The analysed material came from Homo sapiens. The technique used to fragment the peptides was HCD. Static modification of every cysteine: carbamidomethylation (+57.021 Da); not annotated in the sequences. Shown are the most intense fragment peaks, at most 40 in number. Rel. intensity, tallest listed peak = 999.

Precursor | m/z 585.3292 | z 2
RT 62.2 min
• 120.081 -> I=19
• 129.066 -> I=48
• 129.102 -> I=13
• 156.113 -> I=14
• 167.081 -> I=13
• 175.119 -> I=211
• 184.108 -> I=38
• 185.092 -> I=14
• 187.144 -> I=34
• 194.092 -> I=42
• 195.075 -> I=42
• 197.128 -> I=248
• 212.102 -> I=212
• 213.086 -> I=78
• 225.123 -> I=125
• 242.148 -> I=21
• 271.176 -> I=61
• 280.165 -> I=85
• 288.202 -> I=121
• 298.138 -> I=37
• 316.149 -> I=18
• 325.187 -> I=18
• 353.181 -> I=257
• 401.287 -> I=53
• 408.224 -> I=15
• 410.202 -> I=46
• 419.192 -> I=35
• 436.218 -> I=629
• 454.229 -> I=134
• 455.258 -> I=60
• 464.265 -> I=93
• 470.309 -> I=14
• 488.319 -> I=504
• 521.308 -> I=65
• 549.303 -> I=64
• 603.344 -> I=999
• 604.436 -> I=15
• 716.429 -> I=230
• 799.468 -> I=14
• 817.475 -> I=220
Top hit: [Gln->pyro-Glu]-QIQTIDSLLR (prob. 99%)
PTMs: cyclisation to pyroglutamate on the N-terminus
Elemental formula: C51H88N14O17
Bond coverage: 8 of 9
Observed mass: 1168.644 Da
Interpreted peaks:
175.119: y1+
197.128: a2+
225.123: b2+
242.148: int(IQ)
271.176: y2-NH3+
288.202: y2+
298.138: int(IDS-H2O)
316.149: int(IDS)
325.187: a3+
353.181: b3+
401.287: y3+
436.218: b4-H2O+
454.229: b4+
464.265: y8-H2O++
470.309: y4-H2O+
488.319: y4+
549.303: b5-H2O+
603.344: y5+
716.429: y6+
799.468: y7-H2O+
817.475: y7+